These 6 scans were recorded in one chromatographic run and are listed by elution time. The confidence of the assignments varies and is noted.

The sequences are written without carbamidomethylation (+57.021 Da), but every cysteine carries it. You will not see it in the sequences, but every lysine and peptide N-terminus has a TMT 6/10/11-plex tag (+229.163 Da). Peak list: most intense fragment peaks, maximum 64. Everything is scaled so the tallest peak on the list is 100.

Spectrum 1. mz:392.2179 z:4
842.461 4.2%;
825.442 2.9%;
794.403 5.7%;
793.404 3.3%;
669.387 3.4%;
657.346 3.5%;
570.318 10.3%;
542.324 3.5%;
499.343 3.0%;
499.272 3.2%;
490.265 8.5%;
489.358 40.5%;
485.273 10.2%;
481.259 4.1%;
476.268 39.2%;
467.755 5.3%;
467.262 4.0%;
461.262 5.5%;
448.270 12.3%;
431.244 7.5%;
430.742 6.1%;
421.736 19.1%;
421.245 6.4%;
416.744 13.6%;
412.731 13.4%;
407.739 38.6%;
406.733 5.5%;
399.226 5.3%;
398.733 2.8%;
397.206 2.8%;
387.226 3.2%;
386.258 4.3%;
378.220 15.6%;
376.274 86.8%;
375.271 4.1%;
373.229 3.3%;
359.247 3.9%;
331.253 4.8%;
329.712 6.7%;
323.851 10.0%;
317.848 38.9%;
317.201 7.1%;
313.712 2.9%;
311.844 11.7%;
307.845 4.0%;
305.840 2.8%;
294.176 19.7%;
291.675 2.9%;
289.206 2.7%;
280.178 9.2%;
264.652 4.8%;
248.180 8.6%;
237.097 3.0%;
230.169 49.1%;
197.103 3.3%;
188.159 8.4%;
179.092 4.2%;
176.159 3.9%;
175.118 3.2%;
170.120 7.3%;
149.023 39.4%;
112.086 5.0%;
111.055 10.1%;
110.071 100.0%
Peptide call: SNRVS[+79.9663]SHLK
Estimated confidence: likely, 65%
Lower-ranked matches: SNRVSS[+79.9663]HLK (unlikely, 30%)
Explained peaks for the first candidate:
842.461 4.2% (b6-H3PO4);
825.442 2.9% (?);
794.403 5.7% (?);
793.404 3.3% (?);
669.387 3.4% (b4-NH3);
657.346 3.5% (?);
570.318 10.3% (b3-NH3);
542.324 3.5% (?);
499.343 3.0% (?);
499.272 3.2% (?);
490.265 8.5% (y6 2+);
489.358 40.5% (y2);
485.273 10.2% (?);
481.259 4.1% (y6-H2O 2+);
476.268 39.2% (?);
467.755 5.3% (?);
467.262 4.0% (?);
461.262 5.5% (?);
448.270 12.3% (?);
431.244 7.5% (b2);
430.742 6.1% (?);
421.736 19.1% (b6-H3PO4 2+);
421.245 6.4% (?);
416.744 13.6% (?);
412.731 13.4% (?);
407.739 38.6% (?);
406.733 5.5% (?);
399.226 5.3% (?);
398.733 2.8% (?);
397.206 2.8% (?);
387.226 3.2% (?);
386.258 4.3% (?);
378.220 15.6% (b5-H3PO4 2+);
376.274 86.8% (y1);
375.271 4.1% (?);
373.229 3.3% (?);
359.247 3.9% (y1-NH3);
331.253 4.8% (?);
329.712 6.7% (?);
323.851 10.0% (?);
317.848 38.9% (?);
317.201 7.1% (b1);
313.712 2.9% (y3 2+);
311.844 11.7% (?);
307.845 4.0% (?);
305.840 2.8% (?);
294.176 19.7% (b3 2+);
291.675 2.9% (?);
289.206 2.7% (a1);
280.178 9.2% (?);
264.652 4.8% (?);
248.180 8.6% (?);
237.097 3.0% (?);
230.169 49.1% (tag ion);
197.103 3.3% (?);
188.159 8.4% (?);
179.092 4.2% (?);
176.159 3.9% (?);
175.118 3.2% (?);
170.120 7.3% (?);
149.023 39.4% (?);
112.086 5.0% (R-NH3 immonium);
111.055 10.1% (?);
110.071 100.0% (H immonium)

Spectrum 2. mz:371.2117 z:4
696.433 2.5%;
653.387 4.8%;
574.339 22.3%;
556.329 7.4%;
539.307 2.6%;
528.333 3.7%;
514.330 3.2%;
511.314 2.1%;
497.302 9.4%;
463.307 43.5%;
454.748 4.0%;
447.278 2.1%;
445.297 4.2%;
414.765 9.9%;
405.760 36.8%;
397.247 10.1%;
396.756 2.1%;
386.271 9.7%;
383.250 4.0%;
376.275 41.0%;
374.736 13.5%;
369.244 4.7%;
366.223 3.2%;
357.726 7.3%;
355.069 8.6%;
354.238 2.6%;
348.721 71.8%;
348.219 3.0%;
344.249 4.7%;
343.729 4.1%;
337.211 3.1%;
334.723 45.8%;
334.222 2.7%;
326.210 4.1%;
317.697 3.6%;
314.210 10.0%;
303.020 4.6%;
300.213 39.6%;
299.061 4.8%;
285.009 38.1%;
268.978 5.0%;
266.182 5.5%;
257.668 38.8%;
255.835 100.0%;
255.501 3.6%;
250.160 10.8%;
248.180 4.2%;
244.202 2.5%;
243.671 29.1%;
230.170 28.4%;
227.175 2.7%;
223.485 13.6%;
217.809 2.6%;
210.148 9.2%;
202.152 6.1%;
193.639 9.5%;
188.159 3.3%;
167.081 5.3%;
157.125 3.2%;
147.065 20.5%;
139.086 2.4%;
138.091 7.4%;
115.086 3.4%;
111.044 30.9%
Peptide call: RQLS[+79.9663]PQSK
Estimated confidence: confident, 99%
Modified residues: phosphorylation on S4
Explained peaks:
696.433 2.5% (b4-H3PO4);
653.387 4.8% (?);
574.339 22.3% (y3-NH3);
556.329 7.4% (?);
539.307 2.6% (?);
528.333 3.7% (?);
514.330 3.2% (b2);
511.314 2.1% (?);
497.302 9.4% (b2-NH3);
463.307 43.5% (y2);
454.748 4.0% (?);
447.278 2.1% (?);
445.297 4.2% (y2-H2O);
414.765 9.9% (?);
405.760 36.8% (?);
397.247 10.1% (b5-H3PO4 2+);
396.756 2.1% (?);
386.271 9.7% (b1);
383.250 4.0% (?);
376.275 41.0% (y1);
374.736 13.5% (?);
369.244 4.7% (?);
366.223 3.2% (?);
357.726 7.3% (?);
355.069 8.6% (?);
354.238 2.6% (?);
348.721 71.8% (b4-H3PO4 2+);
348.219 3.0% (?);
344.249 4.7% (?);
343.729 4.1% (?);
337.211 3.1% (?);
334.723 45.8% (?);
334.222 2.7% (?);
326.210 4.1% (?);
317.697 3.6% (?);
314.210 10.0% (b3 2+);
303.020 4.6% (?);
300.213 39.6% (?);
299.061 4.8% (?);
285.009 38.1% (?);
268.978 5.0% (?);
266.182 5.5% (?);
257.668 38.8% (b2 2+);
255.835 100.0% (?);
255.501 3.6% (?);
250.160 10.8% (?);
248.180 4.2% (?);
244.202 2.5% (?);
243.671 29.1% (?);
230.170 28.4% (tag ion);
227.175 2.7% (?);
223.485 13.6% (?);
217.809 2.6% (?);
210.148 9.2% (?);
202.152 6.1% (?);
193.639 9.5% (b1 2+);
188.159 3.3% (?);
167.081 5.3% (?);
157.125 3.2% (?);
147.065 20.5% (?);
139.086 2.4% (?);
138.091 7.4% (?);
115.086 3.4% (?);
111.044 30.9% (?)

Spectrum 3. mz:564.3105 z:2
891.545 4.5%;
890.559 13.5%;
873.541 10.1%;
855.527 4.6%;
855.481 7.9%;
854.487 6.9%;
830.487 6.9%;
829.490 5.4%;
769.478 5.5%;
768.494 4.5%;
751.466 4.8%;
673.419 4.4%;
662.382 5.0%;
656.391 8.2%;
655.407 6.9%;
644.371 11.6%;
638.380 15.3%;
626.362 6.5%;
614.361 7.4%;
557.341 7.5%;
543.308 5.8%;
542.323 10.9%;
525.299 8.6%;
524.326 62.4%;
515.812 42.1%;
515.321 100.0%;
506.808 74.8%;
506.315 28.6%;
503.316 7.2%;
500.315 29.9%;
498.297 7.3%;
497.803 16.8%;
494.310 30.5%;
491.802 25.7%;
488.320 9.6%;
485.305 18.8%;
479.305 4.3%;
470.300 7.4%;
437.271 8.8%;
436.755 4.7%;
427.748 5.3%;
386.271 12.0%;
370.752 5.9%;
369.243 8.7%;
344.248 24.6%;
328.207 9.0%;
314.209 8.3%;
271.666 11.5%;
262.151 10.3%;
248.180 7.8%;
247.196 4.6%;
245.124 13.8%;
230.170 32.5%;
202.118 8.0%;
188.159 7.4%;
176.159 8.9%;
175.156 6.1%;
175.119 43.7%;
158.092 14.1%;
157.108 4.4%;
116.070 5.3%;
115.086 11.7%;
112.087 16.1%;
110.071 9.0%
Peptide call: RSS[+79.9663]LLSR
Estimated confidence: probable, 90%
Lower-ranked matches: RS[+79.9663]SLLSR (unlikely, 5%)
Modified residues: phosphorylation on S3
Explained peaks for the first candidate:
891.545 4.5% (?);
890.559 13.5% (?);
873.541 10.1% (?);
855.527 4.6% (b6-H3PO4);
855.481 7.9% (?);
854.487 6.9% (?);
830.487 6.9% (?);
829.490 5.4% (?);
769.478 5.5% (?);
768.494 4.5% (b5-H3PO4);
751.466 4.8% (?);
673.419 4.4% (?);
662.382 5.0% (?);
656.391 8.2% (?);
655.407 6.9% (b4-H3PO4);
644.371 11.6% (y6-H3PO4);
638.380 15.3% (?);
626.362 6.5% (?);
614.361 7.4% (?);
557.341 7.5% (y5-H3PO4);
543.308 5.8% (?);
542.323 10.9% (b3-H3PO4);
525.299 8.6% (?);
524.326 62.4% (?);
515.812 42.1% (?);
515.321 100.0% (precursor-H3PO4 2+);
506.808 74.8% (?);
506.315 28.6% (?);
503.316 7.2% (?);
500.315 29.9% (?);
498.297 7.3% (?);
497.803 16.8% (?);
494.310 30.5% (?);
491.802 25.7% (?);
488.320 9.6% (y4);
485.305 18.8% (?);
479.305 4.3% (?);
470.300 7.4% (y4-H2O);
437.271 8.8% (?);
436.755 4.7% (?);
427.748 5.3% (?);
386.271 12.0% (b1);
370.752 5.9% (?);
369.243 8.7% (?);
344.248 24.6% (?);
328.207 9.0% (b4-H3PO4 2+);
314.209 8.3% (int. LLS);
271.666 11.5% (?);
262.151 10.3% (y2);
248.180 7.8% (?);
247.196 4.6% (?);
245.124 13.8% (y2-NH3);
230.170 32.5% (tag ion);
202.118 8.0% (?);
188.159 7.4% (?);
176.159 8.9% (?);
175.156 6.1% (?);
175.119 43.7% (y1);
158.092 14.1% (y1-NH3);
157.108 4.4% (y1-H2O);
116.070 5.3% (?);
115.086 11.7% (?);
112.087 16.1% (R-NH3 immonium);
110.071 9.0% (?)

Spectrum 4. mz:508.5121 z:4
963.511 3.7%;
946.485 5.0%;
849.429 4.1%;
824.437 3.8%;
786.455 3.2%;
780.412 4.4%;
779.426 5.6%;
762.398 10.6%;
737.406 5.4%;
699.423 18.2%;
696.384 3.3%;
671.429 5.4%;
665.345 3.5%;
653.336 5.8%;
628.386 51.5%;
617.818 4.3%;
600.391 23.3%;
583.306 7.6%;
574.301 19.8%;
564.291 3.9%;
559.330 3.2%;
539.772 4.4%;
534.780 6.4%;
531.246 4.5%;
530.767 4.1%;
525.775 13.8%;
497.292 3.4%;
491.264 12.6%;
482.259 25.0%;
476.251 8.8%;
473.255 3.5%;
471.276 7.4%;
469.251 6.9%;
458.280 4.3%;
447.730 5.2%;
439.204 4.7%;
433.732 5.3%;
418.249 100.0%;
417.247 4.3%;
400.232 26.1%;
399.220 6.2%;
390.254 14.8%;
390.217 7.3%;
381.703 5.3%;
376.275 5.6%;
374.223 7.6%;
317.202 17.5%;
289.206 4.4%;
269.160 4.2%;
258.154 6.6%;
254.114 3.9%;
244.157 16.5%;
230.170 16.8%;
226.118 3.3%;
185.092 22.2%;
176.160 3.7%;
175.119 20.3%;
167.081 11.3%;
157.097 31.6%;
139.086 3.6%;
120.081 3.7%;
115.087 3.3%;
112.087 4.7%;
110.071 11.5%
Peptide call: STPLASPSPSPGRS[+79.9663]PQR
Estimated confidence: probable, 95%
Modified residues: phosphorylation on S14
Explained peaks:
963.511 3.7% (y9-H3PO4);
946.485 5.0% (?);
849.429 4.1% (?);
824.437 3.8% (?);
786.455 3.2% (b6);
780.412 4.4% (?);
779.426 5.6% (y7-H3PO4);
762.398 10.6% (?);
737.406 5.4% (?);
699.423 18.2% (b5);
696.384 3.3% (?);
671.429 5.4% (a5);
665.345 3.5% (?);
653.336 5.8% (y13-H3PO4 2+);
628.386 51.5% (b4);
617.818 4.3% (y12-H3PO4 2+);
600.391 23.3% (a4);
583.306 7.6% (?);
574.301 19.8% (y11-H3PO4 2+);
564.291 3.9% (?);
559.330 3.2% (?);
539.772 4.4% (?);
534.780 6.4% (?);
531.246 4.5% (y9 2+);
530.767 4.1% (?);
525.775 13.8% (y10-H3PO4 2+);
497.292 3.4% (b3-H2O);
491.264 12.6% (?);
482.259 25.0% (y9-H3PO4 2+);
476.251 8.8% (?);
473.255 3.5% (?);
471.276 7.4% (?);
469.251 6.9% (y4-H3PO4);
458.280 4.3% (?);
447.730 5.2% (?);
439.204 4.7% (y7 2+);
433.732 5.3% (y8-H3PO4 2+);
418.249 100.0% (b2);
417.247 4.3% (?);
400.232 26.1% (y3);
399.220 6.2% (?);
390.254 14.8% (a2);
390.217 7.3% (y7-H3PO4 2+);
381.703 5.3% (?);
376.275 5.6% (?);
374.223 7.6% (?);
317.202 17.5% (b1);
289.206 4.4% (a1);
269.160 4.2% (?);
258.154 6.6% (?);
254.114 3.9% (?);
244.157 16.5% (?);
230.170 16.8% (tag ion);
226.118 3.3% (int. PQ);
185.092 22.2% (int. SP);
176.160 3.7% (?);
175.119 20.3% (y1);
167.081 11.3% (int. SP-H2O);
157.097 31.6% (int. SP-CO);
139.086 3.6% (?);
120.081 3.7% (?);
115.087 3.3% (?);
112.087 4.7% (R-NH3 immonium);
110.071 11.5% (?)

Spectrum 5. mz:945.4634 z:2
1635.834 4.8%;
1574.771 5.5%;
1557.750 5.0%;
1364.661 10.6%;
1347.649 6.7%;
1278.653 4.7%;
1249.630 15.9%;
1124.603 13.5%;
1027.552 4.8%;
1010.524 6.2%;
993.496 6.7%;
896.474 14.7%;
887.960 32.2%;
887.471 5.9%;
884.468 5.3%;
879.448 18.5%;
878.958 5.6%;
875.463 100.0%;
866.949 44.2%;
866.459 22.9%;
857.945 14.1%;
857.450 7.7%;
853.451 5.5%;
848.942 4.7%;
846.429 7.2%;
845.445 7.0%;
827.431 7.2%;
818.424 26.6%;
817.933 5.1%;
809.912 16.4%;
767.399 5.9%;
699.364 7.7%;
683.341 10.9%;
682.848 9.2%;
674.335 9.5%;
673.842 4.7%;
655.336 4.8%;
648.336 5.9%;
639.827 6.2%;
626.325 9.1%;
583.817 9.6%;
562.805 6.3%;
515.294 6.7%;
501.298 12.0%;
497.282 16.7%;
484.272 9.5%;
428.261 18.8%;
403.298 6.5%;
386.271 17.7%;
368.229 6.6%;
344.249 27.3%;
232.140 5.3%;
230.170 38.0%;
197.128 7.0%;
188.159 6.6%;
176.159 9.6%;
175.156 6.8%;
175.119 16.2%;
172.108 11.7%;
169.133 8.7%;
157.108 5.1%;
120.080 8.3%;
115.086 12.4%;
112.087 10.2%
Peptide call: RDNTFFRES[+79.9663]PVGR
Estimated confidence: confident, 99%
Modified residues: phosphorylation on S9
Explained peaks:
1635.834 4.8% (?);
1574.771 5.5% (?);
1557.750 5.0% (?);
1364.661 10.6% (?);
1347.649 6.7% (?);
1278.653 4.7% (?);
1249.630 15.9% (?);
1124.603 13.5% (?);
1027.552 4.8% (?);
1010.524 6.2% (b6);
993.496 6.7% (b6-NH3);
896.474 14.7% (precursor-H3PO4 2+);
887.960 32.2% (?);
887.471 5.9% (?);
884.468 5.3% (?);
879.448 18.5% (?);
878.958 5.6% (?);
875.463 100.0% (?);
866.949 44.2% (?);
866.459 22.9% (?);
857.945 14.1% (?);
857.450 7.7% (?);
853.451 5.5% (?);
848.942 4.7% (?);
846.429 7.2% (b5-NH3);
845.445 7.0% (b5-H2O);
827.431 7.2% (?);
818.424 26.6% (?);
817.933 5.1% (?);
809.912 16.4% (?);
767.399 5.9% (?);
699.364 7.7% (b4-NH3);
683.341 10.9% (?);
682.848 9.2% (b9-H3PO4 2+);
674.335 9.5% (?);
673.842 4.7% (?);
655.336 4.8% (?);
648.336 5.9% (b8 2+);
639.827 6.2% (b8-NH3 2+);
626.325 9.1% (y6-H3PO4);
583.817 9.6% (b7 2+);
562.805 6.3% (?);
515.294 6.7% (?);
501.298 12.0% (b2);
497.282 16.7% (y5-H3PO4);
484.272 9.5% (b2-NH3);
428.261 18.8% (y4);
403.298 6.5% (?);
386.271 17.7% (b1);
368.229 6.6% (?);
344.249 27.3% (?);
232.140 5.3% (y2);
230.170 38.0% (tag ion);
197.128 7.0% (?);
188.159 6.6% (?);
176.159 9.6% (?);
175.156 6.8% (?);
175.119 16.2% (y1);
172.108 11.7% (?);
169.133 8.7% (?);
157.108 5.1% (y1-H2O);
120.080 8.3% (F immonium);
115.086 12.4% (?);
112.087 10.2% (R-NH3 immonium)

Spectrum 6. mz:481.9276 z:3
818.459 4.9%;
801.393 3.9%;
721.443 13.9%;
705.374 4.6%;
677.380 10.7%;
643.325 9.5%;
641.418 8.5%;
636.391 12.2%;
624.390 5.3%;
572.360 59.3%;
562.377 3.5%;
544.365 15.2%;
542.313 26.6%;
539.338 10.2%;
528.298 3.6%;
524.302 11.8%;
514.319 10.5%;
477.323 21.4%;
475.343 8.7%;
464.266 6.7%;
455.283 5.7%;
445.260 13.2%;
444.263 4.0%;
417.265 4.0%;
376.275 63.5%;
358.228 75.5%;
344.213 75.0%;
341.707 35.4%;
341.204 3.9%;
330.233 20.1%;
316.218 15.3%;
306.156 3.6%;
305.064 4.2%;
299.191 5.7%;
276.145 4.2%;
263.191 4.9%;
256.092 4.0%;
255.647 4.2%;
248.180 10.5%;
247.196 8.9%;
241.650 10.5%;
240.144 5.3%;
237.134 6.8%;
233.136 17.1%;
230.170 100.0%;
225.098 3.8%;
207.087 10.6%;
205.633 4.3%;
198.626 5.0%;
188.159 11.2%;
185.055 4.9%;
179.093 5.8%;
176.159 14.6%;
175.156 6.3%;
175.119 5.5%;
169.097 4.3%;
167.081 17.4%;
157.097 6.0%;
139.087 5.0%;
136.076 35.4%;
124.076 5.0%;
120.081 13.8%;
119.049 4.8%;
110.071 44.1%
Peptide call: QPSYPS[+79.9663]VK
Estimated confidence: possible, 60%
Lower-ranked matches: QPSY[+79.9663]PSVK (possible, 40%)
Explained peaks for the first candidate:
818.459 4.9% (?);
801.393 3.9% (?);
721.443 13.9% (?);
705.374 4.6% (b4);
677.380 10.7% (a4);
643.325 9.5% (?);
641.418 8.5% (y4-H3PO4);
636.391 12.2% (?);
624.390 5.3% (?);
572.360 59.3% (?);
562.377 3.5% (?);
544.365 15.2% (y3-H3PO4);
542.313 26.6% (b3);
539.338 10.2% (?);
528.298 3.6% (?);
524.302 11.8% (b3-H2O);
514.319 10.5% (a3);
477.323 21.4% (?);
475.343 8.7% (y2);
464.266 6.7% (?);
455.283 5.7% (b2);
445.260 13.2% (?);
444.263 4.0% (?);
417.265 4.0% (?);
376.275 63.5% (y1);
358.228 75.5% (b1);
344.213 75.0% (?);
341.707 35.4% (?);
341.204 3.9% (?);
330.233 20.1% (a1);
316.218 15.3% (?);
306.156 3.6% (?);
305.064 4.2% (?);
299.191 5.7% (?);
276.145 4.2% (?);
263.191 4.9% (?);
256.092 4.0% (?);
255.647 4.2% (?);
248.180 10.5% (?);
247.196 8.9% (?);
241.650 10.5% (?);
240.144 5.3% (?);
237.134 6.8% (?);
233.136 17.1% (?);
230.170 100.0% (tag ion);
225.098 3.8% (?);
207.087 10.6% (?);
205.633 4.3% (?);
198.626 5.0% (?);
188.159 11.2% (?);
185.055 4.9% (?);
179.093 5.8% (?);
176.159 14.6% (?);
175.156 6.3% (?);
175.119 5.5% (?);
169.097 4.3% (?);
167.081 17.4% (?);
157.097 6.0% (?);
139.087 5.0% (?);
136.076 35.4% (Y immonium);
124.076 5.0% (?);
120.081 13.8% (?);
119.049 4.8% (?);
110.071 44.1% (?)

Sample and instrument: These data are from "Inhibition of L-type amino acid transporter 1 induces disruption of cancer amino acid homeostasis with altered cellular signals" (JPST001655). In terms of species, the sample is from Homo sapiens. Recorded for this sample: material: biliary tract cancer cells; strain: KKU-213; time: 30 min; extract: Fe(III)-IMAC phosphopeptide enrichment. Digestion was done with trypsin. The mass spectrometer was Q Exactive.